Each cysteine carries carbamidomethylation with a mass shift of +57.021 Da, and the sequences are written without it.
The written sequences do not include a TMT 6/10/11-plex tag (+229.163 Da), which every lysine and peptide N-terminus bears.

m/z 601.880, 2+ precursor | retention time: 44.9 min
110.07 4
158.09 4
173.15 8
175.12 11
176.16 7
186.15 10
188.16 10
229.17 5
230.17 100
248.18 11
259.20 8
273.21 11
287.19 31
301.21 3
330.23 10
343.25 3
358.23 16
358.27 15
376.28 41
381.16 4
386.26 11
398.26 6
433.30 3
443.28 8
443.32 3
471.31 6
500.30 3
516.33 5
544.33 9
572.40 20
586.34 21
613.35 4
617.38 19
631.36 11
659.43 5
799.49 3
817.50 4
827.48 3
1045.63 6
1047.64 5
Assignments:
- 376.28: y1
- 572.40: y3
- 659.43: y4
- 817.50: y6
- 287.19: b1
- 386.26: b2
- 443.28: b3
- 544.33: b4
- 631.36: b5
- 827.48: b7
- 799.49: y6-H2O
- 613.35: b5-H2O
- 259.20: a1
- 358.27: a2
- 516.33: a4
- 230.17: tag ion
Call: GVGTSPVK [99%]
Theoretical neutral mass: 1201.7436 Da
Cleavages seen: 6 of 7
Protein match: Tyrosinase copper-binding domain-containing protein (EMIHUDRAFT_471310, R1D043)
Taxon: Emiliania huxleyi
Measured neutral mass: 1201.745 Da
Residues the ladder does not order: P6-V7

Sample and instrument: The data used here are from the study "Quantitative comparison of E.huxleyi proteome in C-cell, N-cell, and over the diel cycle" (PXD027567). The material is from Emiliania huxleyi. Protein digestion was performed with trypsin. Recorded with HCD fragmentation (instrument: Q Exactive HF).